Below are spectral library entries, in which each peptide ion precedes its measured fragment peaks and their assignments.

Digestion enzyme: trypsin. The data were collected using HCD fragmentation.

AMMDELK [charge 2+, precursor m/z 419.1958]
120.081 52
127.087 100
129.103 35 y1-H2O
130.087 16 y1-NH3
136.076 55
143.119 8
147.113 39 y1
155.082 4
157.061 3
158.093 3
171.113 4
173.093 3
173.130 4
175.091 55 a2
175.120 16
183.114 3
185.092 3
185.166 8
187.090 3
196.146 3
201.089 3
201.124 3
203.085 9 b2
213.161 8
226.464 3
230.151 4
233.166 13
242.188 3 y2-H2O
245.078 10
247.076 14
248.162 19
249.161 37
258.146 4
260.198 19 y2
261.161 3
277.155 12
288.206 4
349.210 23
358.163 4 int. DEL
363.190 5
371.231 8 y3-H2O
376.119 27 int. MDE
378.116 3 int. MMD
389.242 10 y3
397.248 3
430.251 6
435.273 12
448.279 12
461.209 3
472.289 6
478.216 5
489.205 4 int. MDEL
504.269 17 y4
561.363 23
572.343 6
577.284 10
598.338 4
635.308 38 y5
672.410 6
709.437 4
724.419 8
725.436 3
743.441 3
766.346 7 y6
Conf.: 0.99